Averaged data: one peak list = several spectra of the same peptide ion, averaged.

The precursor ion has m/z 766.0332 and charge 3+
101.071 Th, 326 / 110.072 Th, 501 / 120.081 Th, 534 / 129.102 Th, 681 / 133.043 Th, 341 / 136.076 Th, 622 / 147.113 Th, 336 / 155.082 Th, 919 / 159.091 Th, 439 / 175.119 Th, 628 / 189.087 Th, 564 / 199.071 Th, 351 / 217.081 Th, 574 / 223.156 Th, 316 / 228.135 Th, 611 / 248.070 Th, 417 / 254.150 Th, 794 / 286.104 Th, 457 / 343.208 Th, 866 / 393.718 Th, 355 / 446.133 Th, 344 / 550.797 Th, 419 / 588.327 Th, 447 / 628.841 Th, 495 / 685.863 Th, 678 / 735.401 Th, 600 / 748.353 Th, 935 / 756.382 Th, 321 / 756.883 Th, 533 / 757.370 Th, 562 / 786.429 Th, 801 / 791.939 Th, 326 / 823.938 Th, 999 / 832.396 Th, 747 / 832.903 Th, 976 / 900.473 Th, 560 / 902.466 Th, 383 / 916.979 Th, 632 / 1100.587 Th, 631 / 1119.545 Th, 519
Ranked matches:
1) DTSC[Carbamidomethyl]WIYNGVSINPM[Oxidation]AKPAR | secure
Chemical formula: C99H154N28O31S2; Theoretical neutral mass: 2295.0776 Da; Explained intensity: 54%; Bond coverage: 10 of 19
Annotation:
- y15(2+), 823.938
- y3, 343.208
- y7, 786.429
- y13(2+), 685.863
- y16(2+), 916.979
- y10, 1100.587
- y1, 175.119
- imm Y, 136.076
- IN internal, 228.135
- b2, 217.081
- a2, 189.087
- y8, 900.473
- y12(2+), 628.841
- b3-H2O, 286.104
- imm W, 159.091
- y10(2+), 550.797
- SC[Carbamidomethyl] internal, 248.070
- y7(2+), 393.718
- b2-H2O, 199.071
- b4-H2O, 446.133
- imm C(cam), 133.043
- y15-CH4SO(2+), 791.939

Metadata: The sample under study is from Escherichia coli. Acquired with HCD fragmentation.